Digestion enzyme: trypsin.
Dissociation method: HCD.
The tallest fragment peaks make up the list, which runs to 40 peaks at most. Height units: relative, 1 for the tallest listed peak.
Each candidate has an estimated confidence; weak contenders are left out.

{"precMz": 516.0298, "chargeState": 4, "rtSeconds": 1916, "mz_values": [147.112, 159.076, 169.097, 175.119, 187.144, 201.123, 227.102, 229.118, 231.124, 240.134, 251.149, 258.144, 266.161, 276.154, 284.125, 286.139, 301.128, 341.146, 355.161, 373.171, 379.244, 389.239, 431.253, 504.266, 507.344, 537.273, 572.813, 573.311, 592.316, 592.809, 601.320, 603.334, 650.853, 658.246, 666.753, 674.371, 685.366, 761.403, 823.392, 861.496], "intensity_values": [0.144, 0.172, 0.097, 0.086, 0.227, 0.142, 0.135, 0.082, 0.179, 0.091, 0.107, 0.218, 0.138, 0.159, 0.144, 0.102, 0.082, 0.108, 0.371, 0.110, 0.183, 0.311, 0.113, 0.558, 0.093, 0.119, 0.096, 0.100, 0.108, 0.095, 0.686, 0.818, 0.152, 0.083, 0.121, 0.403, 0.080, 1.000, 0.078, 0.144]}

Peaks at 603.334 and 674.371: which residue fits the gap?
The step is 71.037; alanine (A) has residue mass 71.037 and matches it.

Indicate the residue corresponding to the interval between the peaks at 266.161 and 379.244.
Measured gap 113.083 versus residue mass 113.084: a match to leucine or isoleucine (L/I).

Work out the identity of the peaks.
147.11 y1 +K | 276.15 y2 +E | 389.24 y3 +L | 504.27 y4 +D | 603.33 y5 +V | 674.37 y6 +A | 761.40 y7 +S | 266.16 b2 +KH | 379.24 b3 +L | 507.34 b4 +K | 861.50 b7 +PEQ | 431.25 b7^2 | 572.81 b10^2 +PAD | 601.32 b11^2 +G | 650.85 b12^2 +V | 258.14 y2-H2O | 592.32 b11-H2O^2 | 592.81 b11-NH3^2 | 685.37 b13-H2O^2 | 159.08 internal SA | 169.10 internal PA | 201.12 internal DL-CO | 227.10 internal PE | 229.12 internal DL | 251.15 internal HL | 284.13 internal PAD | 286.14 internal AVD | 341.15 internal PADG | 355.16 internal PEQ | 373.17 internal SAVD | 573.31 b10^2 isotope

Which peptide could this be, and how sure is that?
  KHLKPEQPADGVSAVDLEK (99%)

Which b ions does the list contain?
b2, b3, b4, b7, b10, b11 and b12.

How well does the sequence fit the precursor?
Calc. m/z 516.0298, error -0.1 ppm.

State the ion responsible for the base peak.
m/z 761.403 represents y7, namely the last 7 residues (SAVDLEK), charge 1+.

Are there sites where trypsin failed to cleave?
1 left uncut: after K1.